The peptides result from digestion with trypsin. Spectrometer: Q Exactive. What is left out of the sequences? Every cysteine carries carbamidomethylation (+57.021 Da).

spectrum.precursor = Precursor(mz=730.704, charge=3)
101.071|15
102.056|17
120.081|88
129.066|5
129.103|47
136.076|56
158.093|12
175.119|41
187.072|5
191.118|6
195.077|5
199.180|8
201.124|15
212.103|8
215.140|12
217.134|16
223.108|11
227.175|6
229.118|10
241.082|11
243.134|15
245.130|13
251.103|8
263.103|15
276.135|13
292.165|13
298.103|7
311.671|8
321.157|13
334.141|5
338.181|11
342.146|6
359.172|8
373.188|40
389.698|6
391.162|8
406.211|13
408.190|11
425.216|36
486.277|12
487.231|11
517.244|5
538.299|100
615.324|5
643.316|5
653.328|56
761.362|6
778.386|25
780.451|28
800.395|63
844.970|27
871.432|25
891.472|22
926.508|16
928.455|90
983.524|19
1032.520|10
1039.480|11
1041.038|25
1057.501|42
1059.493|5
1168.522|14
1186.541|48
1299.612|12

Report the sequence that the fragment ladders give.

From precursor m/z 730.704 and charge 3+, the neutral mass comes to 2189.090 Da.

With water plus a proton (19.018) as the starting point, the y ladder from the C-terminus reads:
y1 175.119: +156.101 = R
y2 338.181: +163.062 = Y
y3 425.216: +87.035 = S
y4 538.299: +113.083 = L/I
y5 653.328: +115.029 = D
y6 800.395: +147.067 = F
y7 871.432: +71.037 = A
y8 928.455: +57.023 = G
y9 1057.501: +129.046 = E
y10 1186.541: +129.040 = E
y11 1299.612: +113.071 = L/I
Gap from the last y ion to MH+: 890.49 = a gap of unknown composition

The b ladder begins at 1.007 (a proton) and is read from the N-terminus:
b2 292.165: +291.158 = a gap, perhaps K + Y
b3 406.211: +114.046 = N
b? 778.386: +372.175 = tentatively W + W
b? 891.472: +113.086 = L/I

Partial sequence: <291.158>N<372.175>LLEEGAFDLSYR. L stands for leucine or isoleucine, which have the same mass.

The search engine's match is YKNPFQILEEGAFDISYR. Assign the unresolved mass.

Gap 291.158 -> YK (291.158)
Gap 372.175 -> PFQ (372.180)
The peptide's calculated mass is 2189.079 Da.

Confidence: secure
Peaks accounted for: [(101.071, "immonium Q"), (102.056, "immonium E"), (120.081, "immonium F"), (129.066, "int(GA)"), (136.076, "immonium Y"), (158.093, "y1-NH3"), (175.119, "y1"), (187.072, "int(EG)"), (199.180, "int(IL-CO)"), (201.124, "int(IS)"), (212.103, "int(NP)"), (217.134, "int(PF-CO)"), (223.108, "int(SY-CO)"), (227.175, "int(IL)"), (229.118, "int(DI)"), (243.134, "b4-H2O++"), (245.130, "int(PF)"), (251.103, "int(SY)"), (263.103, "int(FD)"), (276.135, "int(FQ)"), (292.165, "b2"), (321.157, "y2-NH3"), (334.141, "int(AFD)"), (338.181, "y2"), (359.172, "int(NPF)"), (373.188, "int(PFQ)"), (389.698, "b6++"), (391.162, "int(GAFD)"), (406.211, "b3"), (408.190, "y3-NH3"), (425.216, "y3"), (487.231, "int(NPFQ)"), (538.299, "y4"), (653.328, "y5"), (761.362, "b6-NH3"), (778.386, "b6"), (800.395, "y6"), (871.432, "y7"), (891.472, "b7"), (928.455, "y8"), (1039.480, "y9-H2O"), (1057.501, "y9"), (1168.522, "y10-H2O"), (1186.541, "y10"), (1299.612, "y11")]